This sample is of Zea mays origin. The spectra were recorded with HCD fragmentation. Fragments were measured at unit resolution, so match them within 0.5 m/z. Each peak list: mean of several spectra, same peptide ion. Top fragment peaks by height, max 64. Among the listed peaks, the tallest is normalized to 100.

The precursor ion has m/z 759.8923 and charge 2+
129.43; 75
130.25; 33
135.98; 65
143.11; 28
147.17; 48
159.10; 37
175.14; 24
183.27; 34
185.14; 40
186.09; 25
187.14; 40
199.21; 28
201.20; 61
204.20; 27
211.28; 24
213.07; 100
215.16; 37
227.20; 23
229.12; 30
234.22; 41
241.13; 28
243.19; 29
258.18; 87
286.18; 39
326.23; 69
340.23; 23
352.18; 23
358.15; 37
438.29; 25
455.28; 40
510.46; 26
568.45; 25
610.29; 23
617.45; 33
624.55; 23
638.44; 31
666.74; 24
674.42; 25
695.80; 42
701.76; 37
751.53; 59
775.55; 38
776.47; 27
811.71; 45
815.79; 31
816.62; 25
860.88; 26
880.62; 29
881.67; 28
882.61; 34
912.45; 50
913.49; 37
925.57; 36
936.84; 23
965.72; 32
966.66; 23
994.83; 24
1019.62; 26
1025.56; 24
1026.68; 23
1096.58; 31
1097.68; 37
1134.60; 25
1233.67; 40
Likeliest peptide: WVVDHMLSLGFSK - 99%
Mods: none
Formula: C71H107N17O18S
Backbone bonds with an ion: 9 of 12
Order taken from the database: W1-V2, S8-L9, G10-F11
Labelled peaks: y1 at 147.17; y2 at 234.22; a2 at 258.18; b2 at 286.18; y4 at 438.29; y9^2 at 510.46; y11^2 at 617.45; y6 at 638.44; y7 at 751.53; y8 at 882.61; y9 at 1019.62; y10 at 1134.60; y11 at 1233.67